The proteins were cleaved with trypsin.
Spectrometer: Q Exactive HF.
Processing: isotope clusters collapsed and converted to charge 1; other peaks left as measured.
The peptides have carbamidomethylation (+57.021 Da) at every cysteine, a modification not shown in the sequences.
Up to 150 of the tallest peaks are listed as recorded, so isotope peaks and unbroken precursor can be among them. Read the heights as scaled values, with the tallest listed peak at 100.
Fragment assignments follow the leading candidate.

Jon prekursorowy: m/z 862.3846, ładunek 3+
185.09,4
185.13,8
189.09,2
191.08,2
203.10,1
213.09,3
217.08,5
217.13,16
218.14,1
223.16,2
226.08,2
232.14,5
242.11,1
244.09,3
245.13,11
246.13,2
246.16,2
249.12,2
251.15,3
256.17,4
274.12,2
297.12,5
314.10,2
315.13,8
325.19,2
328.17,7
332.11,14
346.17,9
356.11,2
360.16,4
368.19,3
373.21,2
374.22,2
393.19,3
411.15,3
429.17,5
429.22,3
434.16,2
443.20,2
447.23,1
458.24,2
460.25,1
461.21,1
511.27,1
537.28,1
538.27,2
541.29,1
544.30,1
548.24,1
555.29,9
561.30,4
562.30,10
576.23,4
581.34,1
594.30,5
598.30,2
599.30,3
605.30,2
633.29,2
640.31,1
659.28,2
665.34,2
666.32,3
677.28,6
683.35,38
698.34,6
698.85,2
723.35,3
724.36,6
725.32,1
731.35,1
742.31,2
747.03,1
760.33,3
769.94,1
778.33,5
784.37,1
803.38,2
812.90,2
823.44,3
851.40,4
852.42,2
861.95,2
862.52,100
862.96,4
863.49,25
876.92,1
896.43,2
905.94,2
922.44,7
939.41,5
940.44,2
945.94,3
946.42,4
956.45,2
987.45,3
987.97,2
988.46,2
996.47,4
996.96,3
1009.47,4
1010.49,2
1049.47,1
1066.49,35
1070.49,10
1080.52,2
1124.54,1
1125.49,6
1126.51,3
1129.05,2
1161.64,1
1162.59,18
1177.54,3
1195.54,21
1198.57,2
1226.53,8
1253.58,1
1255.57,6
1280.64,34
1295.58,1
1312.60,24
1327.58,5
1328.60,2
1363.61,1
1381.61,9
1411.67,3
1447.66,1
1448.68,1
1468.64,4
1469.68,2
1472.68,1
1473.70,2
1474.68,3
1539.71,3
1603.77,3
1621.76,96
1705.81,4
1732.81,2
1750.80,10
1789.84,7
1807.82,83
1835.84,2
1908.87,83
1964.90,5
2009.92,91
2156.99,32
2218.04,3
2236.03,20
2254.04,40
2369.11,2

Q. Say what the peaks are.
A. y5+ = 555.29 | y6+ = 683.35 | y11++ = 605.30 | y12+ = 1280.64 | y13++ = 698.34 | y15+ = 1621.76 | y16+ = 1750.80 | y17+ = 1807.82 | y18+ = 1908.87 | y19+ = 2009.92 | y20+ = 2156.99 | y21+ = 2254.04 | b2+ = 217.08 | b3+ = 332.11 | b4+ = 429.17 | b5+ = 576.23 | b6+ = 677.28 | b7+ = 778.33 | y5-H2O+ = 537.28 | y6-H2O+ = 665.34 | y6-NH3+ = 666.32 | y16-H2O+ = 1732.81 | y18-H2O++ = 945.94 | y18-NH3++ = 946.42 | y19-NH3++ = 996.96 | y20-NH3++ = 1070.49 | y21-H2O+ = 2236.03 | b3-H2O+ = 314.10 | b4-H2O+ = 411.15 | a2+ = 189.09 | a5+ = 548.24 | int DP-CO = 185.09 | int TT = 203.10 | int DP = 213.09 | int PF-CO = 217.13 | int DQ = 244.09 | int PF = 245.13 | int FT = 249.12 | int PFT-H2O = 328.17 | int PFT = 346.17 | int DPF = 360.16 | int PFTT = 447.23 | int PFTTGE = 633.29 | int PF-CO 13C = 218.14 | int PF 13C = 246.13

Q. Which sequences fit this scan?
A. TDDPFTTGEPEDAASRPDQPPADR, probability 99%